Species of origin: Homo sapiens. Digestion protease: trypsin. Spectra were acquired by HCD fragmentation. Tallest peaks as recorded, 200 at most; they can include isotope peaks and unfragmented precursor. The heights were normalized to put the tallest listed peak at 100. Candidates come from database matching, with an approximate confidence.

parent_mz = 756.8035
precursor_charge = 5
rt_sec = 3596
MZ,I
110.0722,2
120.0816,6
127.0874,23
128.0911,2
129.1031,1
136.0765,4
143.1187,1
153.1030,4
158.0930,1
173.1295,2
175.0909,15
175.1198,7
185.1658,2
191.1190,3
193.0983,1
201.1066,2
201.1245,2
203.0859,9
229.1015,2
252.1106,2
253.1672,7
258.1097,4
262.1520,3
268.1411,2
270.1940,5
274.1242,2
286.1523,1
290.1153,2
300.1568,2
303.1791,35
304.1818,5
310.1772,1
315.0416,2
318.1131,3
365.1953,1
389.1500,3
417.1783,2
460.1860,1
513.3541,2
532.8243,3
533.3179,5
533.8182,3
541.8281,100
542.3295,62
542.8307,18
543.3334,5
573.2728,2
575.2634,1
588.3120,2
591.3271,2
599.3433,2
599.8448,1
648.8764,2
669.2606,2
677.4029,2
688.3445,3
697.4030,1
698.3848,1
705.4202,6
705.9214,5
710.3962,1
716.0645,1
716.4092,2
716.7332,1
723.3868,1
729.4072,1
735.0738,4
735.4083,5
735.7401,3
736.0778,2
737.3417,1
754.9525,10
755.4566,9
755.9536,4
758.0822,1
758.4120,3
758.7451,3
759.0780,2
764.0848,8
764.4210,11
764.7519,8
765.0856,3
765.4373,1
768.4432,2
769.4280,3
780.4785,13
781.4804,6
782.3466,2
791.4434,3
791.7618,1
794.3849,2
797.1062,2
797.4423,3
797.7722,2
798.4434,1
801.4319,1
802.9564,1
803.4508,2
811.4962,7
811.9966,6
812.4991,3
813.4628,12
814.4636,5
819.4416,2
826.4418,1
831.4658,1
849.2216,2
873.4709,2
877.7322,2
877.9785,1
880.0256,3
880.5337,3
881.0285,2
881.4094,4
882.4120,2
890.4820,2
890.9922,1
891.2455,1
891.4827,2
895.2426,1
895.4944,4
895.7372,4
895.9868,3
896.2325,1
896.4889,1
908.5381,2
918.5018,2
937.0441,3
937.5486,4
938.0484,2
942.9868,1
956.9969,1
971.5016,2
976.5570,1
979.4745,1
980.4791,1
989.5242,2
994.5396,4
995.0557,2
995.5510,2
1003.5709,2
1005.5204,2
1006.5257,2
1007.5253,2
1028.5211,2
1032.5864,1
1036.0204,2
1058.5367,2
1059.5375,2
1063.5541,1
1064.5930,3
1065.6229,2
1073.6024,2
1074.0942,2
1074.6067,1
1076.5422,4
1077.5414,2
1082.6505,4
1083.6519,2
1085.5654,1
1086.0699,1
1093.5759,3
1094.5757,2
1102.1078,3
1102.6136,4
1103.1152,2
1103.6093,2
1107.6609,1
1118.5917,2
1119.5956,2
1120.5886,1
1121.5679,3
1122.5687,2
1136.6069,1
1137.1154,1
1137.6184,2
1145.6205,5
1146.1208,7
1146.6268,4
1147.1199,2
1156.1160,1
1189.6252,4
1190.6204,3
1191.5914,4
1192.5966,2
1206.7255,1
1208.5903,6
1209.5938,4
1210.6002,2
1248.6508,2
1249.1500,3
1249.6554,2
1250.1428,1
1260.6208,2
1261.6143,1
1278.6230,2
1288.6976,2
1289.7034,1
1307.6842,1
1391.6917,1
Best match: AMADALLERGYSLVSGGTDNHLVLVDLRPKGLDGAR
P(correct): 99%
Mods: none
Chemical formula: C163H271N49O52S
Precursor error: +0.6 ppm
Explained intensity: 64%
Bond coverage: 26 of 35
Order not shown by the fragments: A1-M2, L7-R9, G17-D19, L27-R28, G31-D33, G34-A35
Matched peaks:
110.0722,imm. H
136.0765,imm. Y
158.0930,y1-NH3+
173.1295,internal SL-CO
175.0909,a2+
175.1198,y1+
201.1245,internal SL
203.0859,b2+
252.1106,internal NH
258.1097,internal ADA
270.1940,internal LR
274.1242,b3+
286.1523,y3-NH3+
300.1568,internal DAL
303.1791,y3+
304.1818,y3+ 13C
318.1131,internal MAD
365.1953,internal NHL
389.1500,b4+
460.1860,b5+
532.8243,y10-H2O++
533.3179,y10-NH3++
533.8182,y10-NH3++ 13C
541.8281,y10++
542.3295,y10++ 13C
542.8307,y10++ 13C2
543.3334,y10++ 13C3
573.2728,b6+
588.3120,y6+
599.3433,y11++
599.8448,y11++ 13C
648.8764,y12++
705.4202,y13++
705.9214,y13++ 13C
716.0645,y20+++
716.4092,y7+
735.0738,y21+++
735.4083,y21+++ 13C
735.7401,y21+++ 13C2
736.0778,y21+++ 13C3
754.9525,y14++
755.4566,y14++ 13C
755.9536,y14++ 13C2
764.0848,y22+++
764.4210,y22+++ 13C
764.7519,y22+++ 13C2
765.0856,y22+++ 13C3
797.1062,y23+++
797.4423,y23+++ 13C
797.7722,y23+++ 13C2
811.4962,y15++
811.9966,y15++ 13C
812.4991,y15++ 13C2
813.4628,y8+
814.4636,y8+ 13C
880.0256,y16++
880.5337,y16++ 13C
881.0285,y16++ 13C2
937.0441,y17++
937.5486,y17++ 13C
938.0484,y17++ 13C2
971.5016,b9+
1028.5211,b10+
1064.5930,y20-H2O++
1065.6229,y10-NH3+
1073.6024,y20++
1082.6505,y10+
1083.6519,y10+ 13C
1102.1078,y21++
1102.6136,y21++ 13C
1103.1152,y21++ 13C2
1103.6093,y21++ 13C3
1145.6205,y22++
1146.1208,y22++ 13C
1146.6268,y22++ 13C2
1147.1199,y22++ 13C3
1191.5914,b11+
1192.5966,b11+ 13C
1260.6208,b12-H2O+
1261.6143,b12-H2O+ 13C
1278.6230,b12+